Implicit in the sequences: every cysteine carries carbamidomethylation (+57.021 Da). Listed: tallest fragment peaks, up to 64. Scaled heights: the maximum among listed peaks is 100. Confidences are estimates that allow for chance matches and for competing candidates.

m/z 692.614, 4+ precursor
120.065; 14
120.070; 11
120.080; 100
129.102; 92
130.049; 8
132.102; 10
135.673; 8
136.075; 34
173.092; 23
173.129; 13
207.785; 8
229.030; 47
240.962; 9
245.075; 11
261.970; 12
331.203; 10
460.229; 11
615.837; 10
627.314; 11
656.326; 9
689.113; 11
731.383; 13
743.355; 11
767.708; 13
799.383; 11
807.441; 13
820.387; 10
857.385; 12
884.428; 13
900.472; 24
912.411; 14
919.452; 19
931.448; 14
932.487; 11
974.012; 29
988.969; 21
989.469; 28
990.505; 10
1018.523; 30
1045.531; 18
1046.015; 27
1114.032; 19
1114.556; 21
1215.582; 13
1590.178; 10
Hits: {"KTVVLHIDGLDDTSRRNLCEEALL": "highly likely, 90%"}
Mods: only the fixed ones | Molecular formula: C117H199N35O40S | Calculated mass: 2766.4334 Da | Backbone bonds with an ion: 6 of 23 | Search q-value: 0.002 | From protein: Armadillo repeat-containing protein 1 (ARMC1, Q9NVT9) | Residues: 143-166 | Measured neutral mass: 2766.427 Da | Order not shown by the fragments: K1-L5, G9-D12, T13-L23
Explained peaks:
ion	m/z
y1	132.102
b6-NH3++	331.203
y12++	731.383
y16++	931.448
y17++	988.969
y17++ M+1	989.469
y18++	1045.531
y19++	1114.032

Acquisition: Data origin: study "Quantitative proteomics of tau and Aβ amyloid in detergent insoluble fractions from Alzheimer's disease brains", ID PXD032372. The sample originates from Homo sapiens. The enzyme used for digestion was Lys-N. The peptide ions were fragmented by HCD; the mass spectrometer was Orbitrap Eclipse.